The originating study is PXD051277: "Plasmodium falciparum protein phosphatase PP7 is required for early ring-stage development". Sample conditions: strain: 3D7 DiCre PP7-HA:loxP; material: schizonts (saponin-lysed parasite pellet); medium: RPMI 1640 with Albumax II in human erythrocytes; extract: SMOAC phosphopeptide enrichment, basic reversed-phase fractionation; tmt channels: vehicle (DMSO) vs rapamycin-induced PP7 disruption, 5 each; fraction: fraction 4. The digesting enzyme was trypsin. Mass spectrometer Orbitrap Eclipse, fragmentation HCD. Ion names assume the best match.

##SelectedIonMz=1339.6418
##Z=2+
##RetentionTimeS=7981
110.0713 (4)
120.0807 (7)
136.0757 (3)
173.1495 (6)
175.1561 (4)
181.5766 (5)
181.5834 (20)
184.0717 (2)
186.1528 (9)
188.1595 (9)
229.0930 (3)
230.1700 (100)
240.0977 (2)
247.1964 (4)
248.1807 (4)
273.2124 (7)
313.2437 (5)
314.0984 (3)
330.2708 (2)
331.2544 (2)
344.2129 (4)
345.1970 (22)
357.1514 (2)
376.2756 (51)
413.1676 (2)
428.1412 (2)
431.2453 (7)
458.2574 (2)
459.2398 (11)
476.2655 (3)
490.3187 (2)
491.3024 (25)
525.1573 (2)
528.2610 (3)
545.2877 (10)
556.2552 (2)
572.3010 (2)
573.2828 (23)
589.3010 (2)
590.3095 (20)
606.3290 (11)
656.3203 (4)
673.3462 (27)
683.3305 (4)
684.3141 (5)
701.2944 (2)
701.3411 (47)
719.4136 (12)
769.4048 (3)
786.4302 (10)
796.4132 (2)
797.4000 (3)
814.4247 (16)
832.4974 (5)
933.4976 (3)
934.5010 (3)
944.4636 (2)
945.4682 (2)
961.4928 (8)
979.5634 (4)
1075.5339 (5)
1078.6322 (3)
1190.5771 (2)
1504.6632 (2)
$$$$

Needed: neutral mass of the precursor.
2677.269 Da; that is (m/z − 1.00728) times 2.

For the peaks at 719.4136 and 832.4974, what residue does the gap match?
Gap: 113.0838 | Match: leucine or isoleucine (L/I) | Residue mass: 113.0841

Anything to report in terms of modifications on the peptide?
Yes, it is modified: a TMT 6/10/11-plex tag on the N-terminus, phosphorylation on S9 and a TMT 6/10/11-plex tag on K18.

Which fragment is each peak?
* 376.2756 = y(1)+
* 491.3024 = y(2)+
* 606.3290 = y(3)+
* 719.4136 = y(4)+
* 832.4974 = y(5)+
* 979.5634 = y(6)+
* 1078.6322 = y(7)+
* 345.1970 = b(1)+
* 459.2398 = b(2)+
* 573.2828 = b(3)+
* 701.3411 = b(4)+
* 814.4247 = b(5)+
* 961.4928 = b(6)+
* 1075.5339 = b(7)+
* 589.3010 = y(3)-NH3+
* 556.2552 = b(3)-NH3+
* 683.3305 = b(4)-H2O+
* 684.3141 = b(4)-NH3+
* 796.4132 = b(5)-H2O+
* 797.4000 = b(5)-NH3+
* 944.4636 = b(6)-NH3+
* 431.2453 = a(2)+
* 545.2877 = a(3)+
* 673.3462 = a(4)+
* 786.4302 = a(5)+
* 933.4976 = a(6)+
* 229.0930 = internal-NN
* 357.1514 = internal-NNQ
* 120.0807 = imm(F)
* 230.1700 = intact tag
* 945.4682 = b(6)-NH3+ isotope

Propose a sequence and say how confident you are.
(+229.16)-DNNQIFNNS(+79.97)EDVFIIDDK(+229.16), 99%